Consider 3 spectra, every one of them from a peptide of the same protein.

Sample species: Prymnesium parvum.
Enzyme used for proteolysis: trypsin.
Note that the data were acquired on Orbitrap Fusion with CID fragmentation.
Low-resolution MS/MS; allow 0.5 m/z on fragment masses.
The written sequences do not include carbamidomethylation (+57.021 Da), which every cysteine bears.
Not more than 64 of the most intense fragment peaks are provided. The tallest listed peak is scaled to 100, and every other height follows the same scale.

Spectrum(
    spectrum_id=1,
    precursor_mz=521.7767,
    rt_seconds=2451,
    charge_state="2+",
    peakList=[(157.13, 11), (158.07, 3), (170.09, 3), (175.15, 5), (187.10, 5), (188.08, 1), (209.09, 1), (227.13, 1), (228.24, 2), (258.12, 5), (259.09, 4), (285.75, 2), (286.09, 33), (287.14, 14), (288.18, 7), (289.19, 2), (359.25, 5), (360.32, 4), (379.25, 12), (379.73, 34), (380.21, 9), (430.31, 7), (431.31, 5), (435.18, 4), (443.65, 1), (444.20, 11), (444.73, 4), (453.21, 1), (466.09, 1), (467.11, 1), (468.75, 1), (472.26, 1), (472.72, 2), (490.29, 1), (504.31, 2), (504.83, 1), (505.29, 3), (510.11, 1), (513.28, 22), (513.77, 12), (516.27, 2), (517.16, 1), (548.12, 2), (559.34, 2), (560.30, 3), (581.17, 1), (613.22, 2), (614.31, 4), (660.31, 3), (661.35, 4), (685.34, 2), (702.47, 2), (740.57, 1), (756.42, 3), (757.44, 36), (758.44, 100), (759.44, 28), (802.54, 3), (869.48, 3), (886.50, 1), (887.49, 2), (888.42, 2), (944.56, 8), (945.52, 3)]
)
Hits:
1. VGEPTEAALR (confident, 99%)
Assigned peaks: b2 at 157.13 | y1 at 175.15 | a3 at 258.12 | b3 at 286.09 | y2 at 288.18 | y3 at 359.25 | y7++ at 379.25 | y4 at 430.31 | y8++ at 444.20 | y5 at 559.34 | b6 at 613.22 | y6 at 660.31 | y7 at 757.44 | y8-NH3 at 869.48

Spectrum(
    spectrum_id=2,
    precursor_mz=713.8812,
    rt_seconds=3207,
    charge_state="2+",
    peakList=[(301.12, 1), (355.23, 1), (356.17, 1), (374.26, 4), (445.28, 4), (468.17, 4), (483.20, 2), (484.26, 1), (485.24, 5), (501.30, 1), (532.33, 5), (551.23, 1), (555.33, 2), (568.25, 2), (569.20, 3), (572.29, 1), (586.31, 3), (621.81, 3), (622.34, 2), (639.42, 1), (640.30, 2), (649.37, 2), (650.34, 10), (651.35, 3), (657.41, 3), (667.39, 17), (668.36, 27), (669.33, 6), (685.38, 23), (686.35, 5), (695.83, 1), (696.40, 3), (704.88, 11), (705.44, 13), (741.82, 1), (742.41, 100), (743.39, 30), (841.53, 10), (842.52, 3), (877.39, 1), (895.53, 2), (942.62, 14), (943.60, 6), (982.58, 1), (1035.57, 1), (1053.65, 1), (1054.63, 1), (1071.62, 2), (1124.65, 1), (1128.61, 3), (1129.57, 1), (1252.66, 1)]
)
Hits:
1. LANGETVPLSAAQR (confident, 99%)
Assigned peaks: y3 at 374.26 | y4 at 445.28 | b5-NH3 at 468.17 | b5 at 485.24 | y5 at 532.33 | b6-NH3 at 569.20 | b6 at 586.31 | y12++ at 621.81 | b7-H2O at 667.39 | b7-NH3 at 668.36 | b7-NH3 M+1 at 669.33 | b7 at 685.38 | b7 M+1 at 686.35 | precursor-H2O++ at 704.88 | y7 at 742.41 | y7 M+1 at 743.39 | y8 at 841.53 | y8 M+1 at 842.52 | b9 at 895.53 | y9 at 942.62 | y9 M+1 at 943.60 | b10 at 982.58 | y10 at 1071.62 | b12 at 1124.65 | y11 at 1128.61 | y11 M+1 at 1129.57 | b13 at 1252.66

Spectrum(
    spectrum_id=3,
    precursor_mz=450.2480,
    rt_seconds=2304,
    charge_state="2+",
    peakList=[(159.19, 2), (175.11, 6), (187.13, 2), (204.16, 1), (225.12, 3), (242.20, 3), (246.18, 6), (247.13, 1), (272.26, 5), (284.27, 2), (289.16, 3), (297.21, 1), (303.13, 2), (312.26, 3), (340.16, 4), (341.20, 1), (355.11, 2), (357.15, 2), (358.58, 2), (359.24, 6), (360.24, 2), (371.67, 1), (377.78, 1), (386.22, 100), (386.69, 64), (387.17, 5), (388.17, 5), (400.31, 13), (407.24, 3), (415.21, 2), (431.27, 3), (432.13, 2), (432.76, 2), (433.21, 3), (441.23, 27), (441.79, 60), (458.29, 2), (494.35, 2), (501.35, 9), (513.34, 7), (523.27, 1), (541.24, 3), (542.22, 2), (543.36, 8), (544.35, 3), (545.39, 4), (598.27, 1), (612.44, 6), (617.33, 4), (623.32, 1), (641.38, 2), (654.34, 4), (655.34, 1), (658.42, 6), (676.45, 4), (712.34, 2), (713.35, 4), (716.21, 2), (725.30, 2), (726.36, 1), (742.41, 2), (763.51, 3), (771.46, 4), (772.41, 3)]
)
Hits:
1. GAPESVLAR (confident, 99%)
Assigned peaks: y1 at 175.11 | y2 at 246.18 | y3 at 359.24 | y3 M+1 at 360.24 | y7++ at 386.22 | y4 at 458.29 | b6 at 541.24 | y5 at 545.39 | b7 at 654.34 | b7 M+1 at 655.34 | y7 at 771.46 | y7 M+1 at 772.41

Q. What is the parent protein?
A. P-type Ca(2+) transporter (AB1Y20_021595, A0AB34JMQ3).

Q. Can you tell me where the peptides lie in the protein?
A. VGEPTEAALR (471-480), GAPESVLAR (558-566), LANGETVPLSAAQR (572-585).

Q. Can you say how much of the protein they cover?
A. 33 of the 1084 residues, or 3%.